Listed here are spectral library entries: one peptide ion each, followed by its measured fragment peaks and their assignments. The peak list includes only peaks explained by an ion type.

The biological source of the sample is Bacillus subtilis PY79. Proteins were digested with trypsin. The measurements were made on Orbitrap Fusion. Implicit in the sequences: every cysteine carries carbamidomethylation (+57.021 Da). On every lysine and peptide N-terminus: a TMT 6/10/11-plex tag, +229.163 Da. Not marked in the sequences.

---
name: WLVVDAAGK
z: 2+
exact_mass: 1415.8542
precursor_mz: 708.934
peak_mz: [230.170,376.277,388.255,416.250,433.298,501.340,504.336,529.335,575.373,600.409,628.404,673.374,690.401,727.473,789.469,842.500,888.538,913.539,1001.622,1416.866]
relInt: [1.00,0.23,0.18,0.49,0.15,0.09,0.19,0.54,0.69,0.07,0.47,0.05,0.44,0.17,0.27,0.30,0.13,0.07,0.12,0.51]
annotation: ["whole tag","y1","a1","b1","y2","a2","y3","b2","y4","a3","b3","y5-NH3","y5","b4","y6","b5","y7","b6","y8","prec"]
ID confidence: very strong

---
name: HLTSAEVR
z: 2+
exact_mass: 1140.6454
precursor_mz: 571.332
peak_mz: [110.071,158.093,175.119,230.170,257.161,274.188,339.235,367.230,480.314,581.362,662.349,668.397,739.433,775.433,868.475,1141.656]
relInt: [0.12,0.05,0.31,0.93,0.05,0.35,0.11,0.21,0.07,0.06,0.10,0.07,0.13,0.17,0.29,1.00]
annotation: ["immonium H","y1-NH3","y1","whole tag","y2-NH3","y2","a1","b1","b2","b3","y6","b4","b5","y7","b6","prec"]
ID confidence: very strong

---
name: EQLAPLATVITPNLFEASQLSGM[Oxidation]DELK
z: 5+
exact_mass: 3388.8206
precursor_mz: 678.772
peak_mz: [120.081,183.150,211.145,212.104,215.140,216.099,230.171,277.119,282.182,325.188,359.214,376.277,487.273,489.361,572.362,600.357,618.404,643.400,671.395,733.434,768.446,873.490,881.532,937.488,952.567,960.521,1024.520,1035.605,1053.617,1073.605,1134.674,1247.752,1348.806]
relInt: [0.18,0.08,0.07,0.14,0.04,0.05,0.15,0.05,0.07,0.10,0.05,0.48,0.26,0.34,0.07,0.38,0.12,0.05,1.00,0.19,0.13,0.11,0.16,0.06,0.11,0.18,0.10,0.20,0.08,0.06,0.11,0.04,0.05]
annotation: ["immonium F","internal PL-CO","internal PL","internal PN","internal IT","internal SQ","whole tag","internal FE","internal LAP","internal PNL","b1","y1","b2","y2","a3","b3","y3","a4","b4","y4","b5","y6-CH4SO","b6","y6","b7","y7-CH4SO","y7","b8-H2O","b8","y8-CH4SO","b9-H2O","b10-H2O","b11-H2O"]
ID confidence: very strong

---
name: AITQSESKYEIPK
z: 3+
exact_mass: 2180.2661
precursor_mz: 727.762
peak_mz: [230.171,273.213,301.208,376.277,386.298,414.292,473.330,515.340,586.414,643.398,715.456,859.474,878.520,1275.770,1303.775,1322.809,1466.831,1567.879,1595.874,1708.953,1767.990]
relInt: [0.96,0.13,0.34,0.32,0.08,0.23,1.00,0.10,0.13,0.12,0.08,0.11,0.10,0.11,0.16,0.14,0.19,0.25,0.72,0.21,0.14]
annotation: ["whole tag","a1","b1","y1","a2","b2","y2","b3","y3","b4","y4","b6","y5","a8","b8","y7","b9","a10","b10","b11","y11"]
ID confidence: very strong

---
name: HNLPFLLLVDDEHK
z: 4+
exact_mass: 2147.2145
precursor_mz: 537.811
peak_mz: [110.072,120.081,199.181,217.134,227.176,230.171,245.129,261.160,339.235,358.213,367.230,376.277,453.278,481.273,513.336,566.363,594.358,624.368,642.379,691.410,757.406,810.484,838.479,872.433,971.501,1084.584,1197.668,1310.757]
relInt: [0.09,0.10,0.13,0.25,0.16,0.30,0.22,0.08,0.07,0.16,0.34,0.46,0.11,1.00,0.46,0.43,0.81,0.15,0.20,0.10,0.26,0.10,0.22,0.67,0.57,0.44,0.23,0.08]
annotation: ["immonium H","immonium F","internal LL-CO","internal PF-CO","internal LL","whole tag","internal PF","internal FL","a1","internal LPF","b1","y1","a2","b2","y2","a3","b3","y3-H2O","y3","b4","y4","a5","b5","y5","y6","y7","y8","y9"]
ID confidence: very strong

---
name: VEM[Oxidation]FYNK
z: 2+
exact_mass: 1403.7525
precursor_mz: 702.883
peak_mz: [120.081,136.076,230.171,301.244,329.239,376.277,430.287,458.282,490.320,541.320,653.384,670.886,688.389,800.451,851.451,883.489,1012.531]
relInt: [0.07,0.11,1.00,0.26,0.21,0.24,0.26,0.52,0.14,0.12,0.13,0.55,0.11,0.10,0.09,0.15,0.18]
annotation: ["immonium F","immonium Y","whole tag","a1","b1","y1","a2","b2","y2","b3-CH4SO","y3","prec-CH4SO 2+","b4-CH4SO","y4","b5-CH4SO","y5-CH4SO","y6-CH4SO"]
ID confidence: very strong